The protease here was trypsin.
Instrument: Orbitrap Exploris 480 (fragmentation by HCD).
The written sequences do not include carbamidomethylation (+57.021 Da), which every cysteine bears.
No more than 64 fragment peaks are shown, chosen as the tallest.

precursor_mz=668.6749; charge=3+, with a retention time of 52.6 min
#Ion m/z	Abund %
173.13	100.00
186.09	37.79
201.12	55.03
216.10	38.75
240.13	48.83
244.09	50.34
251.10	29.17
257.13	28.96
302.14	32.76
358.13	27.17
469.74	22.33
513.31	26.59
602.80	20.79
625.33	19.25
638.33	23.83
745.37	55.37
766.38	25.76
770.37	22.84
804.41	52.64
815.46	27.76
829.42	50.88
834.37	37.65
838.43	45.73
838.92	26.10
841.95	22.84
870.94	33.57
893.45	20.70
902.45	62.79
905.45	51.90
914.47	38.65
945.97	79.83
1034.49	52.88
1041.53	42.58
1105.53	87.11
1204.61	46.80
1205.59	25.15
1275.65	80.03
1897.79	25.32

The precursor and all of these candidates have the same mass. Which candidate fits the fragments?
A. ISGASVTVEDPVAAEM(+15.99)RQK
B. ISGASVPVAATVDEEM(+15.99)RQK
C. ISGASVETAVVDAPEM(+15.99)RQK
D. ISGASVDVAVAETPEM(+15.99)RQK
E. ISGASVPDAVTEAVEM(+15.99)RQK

The answer is ISGASVDVAVAETPEM(+15.99)RQK, option D. Counting the matched b and y ions gives 5 for A, 5 for B, 6 for C, 13 for D and 5 for E.

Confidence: 99%
Assignments:
y6: 804.41
y7 +T: 905.45
y8 +E: 1034.49
y9 +A: 1105.53
y10 +V: 1204.61
y10^2: 602.80
y11 +A: 1275.65
y11^2: 638.33
y13^2 +DV: 745.37
y15^2 +SV: 838.43
y17^2 +GA: 902.45
y18^2 +S: 945.97
b2 +IS: 201.12
y9-64: 1041.53
y15-18^2: 829.42
y17-18^2: 893.45
b3-18: 240.13
a2: 173.13
int SGA: 216.10
int SVD: 302.14